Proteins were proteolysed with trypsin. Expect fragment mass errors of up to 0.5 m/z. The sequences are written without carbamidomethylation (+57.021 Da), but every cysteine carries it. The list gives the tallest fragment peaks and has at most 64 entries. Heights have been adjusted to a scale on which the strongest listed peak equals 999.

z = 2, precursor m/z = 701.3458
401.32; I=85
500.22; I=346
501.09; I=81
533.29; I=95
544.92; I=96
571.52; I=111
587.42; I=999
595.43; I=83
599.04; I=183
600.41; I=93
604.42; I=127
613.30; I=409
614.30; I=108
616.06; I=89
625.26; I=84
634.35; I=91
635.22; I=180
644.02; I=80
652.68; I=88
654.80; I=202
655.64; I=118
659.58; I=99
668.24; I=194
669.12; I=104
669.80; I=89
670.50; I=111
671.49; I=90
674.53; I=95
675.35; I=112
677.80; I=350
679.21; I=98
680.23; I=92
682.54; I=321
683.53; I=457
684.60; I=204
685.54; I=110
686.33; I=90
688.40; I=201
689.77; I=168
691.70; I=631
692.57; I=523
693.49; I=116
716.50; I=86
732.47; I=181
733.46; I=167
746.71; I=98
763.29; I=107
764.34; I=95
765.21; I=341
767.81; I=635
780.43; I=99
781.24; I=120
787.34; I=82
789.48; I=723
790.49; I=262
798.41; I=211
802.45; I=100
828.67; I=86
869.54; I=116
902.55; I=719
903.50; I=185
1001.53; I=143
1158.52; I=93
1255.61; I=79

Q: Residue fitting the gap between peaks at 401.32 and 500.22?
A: Gap 98.90: valine (V), residue mass 99.07.

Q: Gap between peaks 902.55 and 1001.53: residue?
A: Spacing 98.98 -> valine (V), residue mass 99.07.

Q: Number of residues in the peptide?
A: Its length is 13 residues.

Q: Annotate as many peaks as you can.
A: 533.29 y4, 604.42 y5 +A, 732.47 y6 +Q, 789.48 y7 +G, 902.55 y8 +I, 1001.53 y9 +V, 401.32 b4, 500.22 b5 +V, 613.30 b6 +I, 798.41 b8 +GQ, 869.54 b9 +A, 1255.61 b12 +QEE, 780.43 b8-H2O, 501.09 b5 isotope, 614.30 b6 isotope, 790.49 y7 isotope, 903.50 y8 isotope

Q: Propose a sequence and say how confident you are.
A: GDDLVIGQAQEEK, probability 0.99

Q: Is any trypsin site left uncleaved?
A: Count: 0.

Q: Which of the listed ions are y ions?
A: y4, y5, y6, y7, y8 and y9.

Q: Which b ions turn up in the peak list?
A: b4, b5, b6, b8, b9 and b12.